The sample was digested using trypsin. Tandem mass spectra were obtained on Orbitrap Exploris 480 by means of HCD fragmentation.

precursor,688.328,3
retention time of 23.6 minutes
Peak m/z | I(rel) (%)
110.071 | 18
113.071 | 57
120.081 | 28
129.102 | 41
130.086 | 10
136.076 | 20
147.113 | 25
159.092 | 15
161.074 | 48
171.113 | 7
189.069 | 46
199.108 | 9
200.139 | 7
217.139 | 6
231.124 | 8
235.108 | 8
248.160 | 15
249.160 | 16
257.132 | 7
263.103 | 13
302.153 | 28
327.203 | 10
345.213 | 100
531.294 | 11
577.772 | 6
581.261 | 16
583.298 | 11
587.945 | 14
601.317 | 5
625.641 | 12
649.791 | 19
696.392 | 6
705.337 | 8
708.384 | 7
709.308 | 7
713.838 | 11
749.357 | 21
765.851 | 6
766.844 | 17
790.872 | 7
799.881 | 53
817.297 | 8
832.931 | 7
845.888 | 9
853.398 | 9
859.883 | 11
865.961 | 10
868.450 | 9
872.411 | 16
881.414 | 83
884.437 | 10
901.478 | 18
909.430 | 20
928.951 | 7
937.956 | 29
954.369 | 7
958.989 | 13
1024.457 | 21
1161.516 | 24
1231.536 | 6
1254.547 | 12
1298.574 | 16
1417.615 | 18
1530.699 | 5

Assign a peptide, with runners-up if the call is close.
* GMIYTAKHHDGFCAWPTK | confident

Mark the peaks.
  345.213 y3
  881.414 y15²⁺
  799.881 y14²⁺
  161.074 a2
  189.069 b2
  129.102 y1-H2O
  937.956 y16²⁺
  302.153 b3
  120.081 imm(F)
  147.113 y1
  1161.516 y10
  749.357 y13²⁺
  1024.457 y9
  136.076 imm(Y)
  909.430 y8
  649.791 y11²⁺
  110.071 imm(H)
  766.844 b14²⁺
  1298.574 y11
  581.261 y10²⁺
  872.411 y15-H2O²⁺
  159.092 imm(W)
  248.160 y2
  587.945 y15³⁺
  625.641 y16³⁺
  531.294 y4
  713.838 y12²⁺
  859.883 b15²⁺
  130.086 y1-NH3
  327.203 y3-H2O
  884.437 b8-H2O
  199.108 int(PT)
  705.337 y6
  200.139 int(AK)
  790.872 y14-H2O²⁺
  171.113 int(PT-CO)
  928.951 y16-H2O²⁺
  577.772 b10²⁺